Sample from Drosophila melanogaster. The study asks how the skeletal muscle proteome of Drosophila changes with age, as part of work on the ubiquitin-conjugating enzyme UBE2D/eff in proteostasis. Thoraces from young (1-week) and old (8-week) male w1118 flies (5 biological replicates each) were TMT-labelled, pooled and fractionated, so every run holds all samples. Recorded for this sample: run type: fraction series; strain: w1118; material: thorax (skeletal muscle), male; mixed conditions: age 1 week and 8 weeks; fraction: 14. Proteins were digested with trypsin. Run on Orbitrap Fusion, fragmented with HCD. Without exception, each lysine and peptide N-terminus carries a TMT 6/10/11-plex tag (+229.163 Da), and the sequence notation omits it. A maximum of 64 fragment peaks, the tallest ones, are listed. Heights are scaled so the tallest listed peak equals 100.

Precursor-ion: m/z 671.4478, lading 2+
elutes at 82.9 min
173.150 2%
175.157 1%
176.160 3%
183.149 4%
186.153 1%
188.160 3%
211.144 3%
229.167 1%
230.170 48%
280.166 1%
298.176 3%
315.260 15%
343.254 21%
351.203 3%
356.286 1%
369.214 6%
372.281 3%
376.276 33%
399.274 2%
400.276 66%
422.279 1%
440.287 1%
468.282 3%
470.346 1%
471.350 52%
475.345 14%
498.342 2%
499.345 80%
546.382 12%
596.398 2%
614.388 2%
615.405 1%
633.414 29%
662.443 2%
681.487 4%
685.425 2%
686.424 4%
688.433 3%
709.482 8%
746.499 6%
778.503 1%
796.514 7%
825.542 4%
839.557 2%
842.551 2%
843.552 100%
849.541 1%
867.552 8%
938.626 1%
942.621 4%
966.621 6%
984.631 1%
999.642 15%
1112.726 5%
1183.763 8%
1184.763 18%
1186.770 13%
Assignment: LGVPISAVK 99%
Formula: C57[13C]8H114N12[15N]2O15
Theoretical neutral mass: 1340.8797 Da
Precursor error: +1.0 ppm
Explained intensity: 88%
Cleavages seen: 8 of 8
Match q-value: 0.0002
Peak assignments: 183.149 is internal-PI-CO, 211.144 is internal-PI, 230.170 is tag ion, 280.166 is internal-PIS-H2O, 298.176 is internal-PIS, 315.260 is a1+, 343.254 is b1+, 369.214 is internal-PISA, 372.281 is a2+, 376.276 is y1+, 400.276 is b2+, 422.279 is y6++, 468.282 is internal-PISAV, 471.350 is a3+, 475.345 is y2+, 499.345 is b3+, 546.382 is y3+, 596.398 is b4+, 615.405 is y4-H2O+, 633.414 is y4+, 662.443 is precursor-H2O++, 681.487 is a5+, 709.482 is b5+, 746.499 is y5+, 778.503 is b6-H2O+, 796.514 is b6+, 825.542 is y6-H2O+, 839.557 is a7+, 843.552 is y6+, 849.541 is b7-H2O+, 867.552 is b7+, 938.626 is a8+, 942.621 is y7+, 966.621 is b8+, 999.642 is y8+